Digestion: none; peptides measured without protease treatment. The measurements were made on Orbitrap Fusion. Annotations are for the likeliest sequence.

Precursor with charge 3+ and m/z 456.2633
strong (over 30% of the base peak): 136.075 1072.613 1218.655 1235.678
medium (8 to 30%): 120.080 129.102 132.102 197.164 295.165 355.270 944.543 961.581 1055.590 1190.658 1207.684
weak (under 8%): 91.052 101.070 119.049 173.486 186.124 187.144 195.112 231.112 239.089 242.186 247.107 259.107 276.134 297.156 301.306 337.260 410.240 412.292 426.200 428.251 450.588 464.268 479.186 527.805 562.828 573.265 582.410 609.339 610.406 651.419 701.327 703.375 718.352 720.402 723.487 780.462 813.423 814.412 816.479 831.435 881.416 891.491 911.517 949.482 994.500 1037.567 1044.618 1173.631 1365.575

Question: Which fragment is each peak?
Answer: y1 +L 132.10, y2 +Y 295.17, b2 +KI 242.19, b3 +L 355.27, b4 +G 412.29, b9 1072.61, b10 +Y 1235.68, y8-H2O 994.50, b3-H2O 337.26, b6-H2O 651.42, b8-NH3(2+) 464.27, b9-NH3 1055.59, b9-H2O(2+) 527.81, b10-NH3 1218.66, b10-H2O(2+) 609.34, a9 1044.62, a10 1207.68, p-NH3(3+) 450.59, int(GK) 186.12, int(FQ) 276.13, int(LGKE) 428.25, Q immonium 101.07, F immonium 120.08, Y immonium 136.08

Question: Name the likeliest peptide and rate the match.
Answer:
#1 KILGKEFQQYL [firm]

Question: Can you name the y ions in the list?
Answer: y1 and y2.

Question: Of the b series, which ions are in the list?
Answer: b2, b3, b4, b9 and b10.

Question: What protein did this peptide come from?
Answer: Importin-5 (IPO5, O00410), residues 613 to 623.